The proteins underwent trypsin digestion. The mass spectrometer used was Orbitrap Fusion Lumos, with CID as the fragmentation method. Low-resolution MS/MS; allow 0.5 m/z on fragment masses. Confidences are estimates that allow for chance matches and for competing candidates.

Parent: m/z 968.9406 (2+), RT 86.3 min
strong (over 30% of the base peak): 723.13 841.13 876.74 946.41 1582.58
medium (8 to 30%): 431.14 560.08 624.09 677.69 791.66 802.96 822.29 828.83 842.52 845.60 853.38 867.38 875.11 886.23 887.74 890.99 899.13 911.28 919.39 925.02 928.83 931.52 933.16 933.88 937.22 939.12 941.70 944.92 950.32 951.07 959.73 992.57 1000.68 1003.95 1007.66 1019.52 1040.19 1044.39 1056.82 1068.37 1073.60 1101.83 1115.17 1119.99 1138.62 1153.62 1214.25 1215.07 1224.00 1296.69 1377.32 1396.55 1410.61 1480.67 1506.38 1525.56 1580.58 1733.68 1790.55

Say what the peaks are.
1582.58 y_13 | 723.13 y_6 | 876.74 y_15++ | 841.13 y_14++ | 1068.37 y_9 | 560.08 y_5 | 959.73 precursor-H2O++ | 1410.61 y_11 | 1733.68 b_15 | 937.22 y_8 | 431.14 y_4 | 1525.56 y_12 | 1296.69 y_10 | 1506.38 b_13 | 791.66 y_13++ | 1214.25 b_11 | 624.09 b_7-NH3 | 1790.55 b_16 | 919.39 y_8-H2O | 1377.32 b_12 | 822.29 y_7 | 1115.17 b_10

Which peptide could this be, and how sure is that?
LAAVGDNC(+125.05)MDVYENIGK [confident, 99%]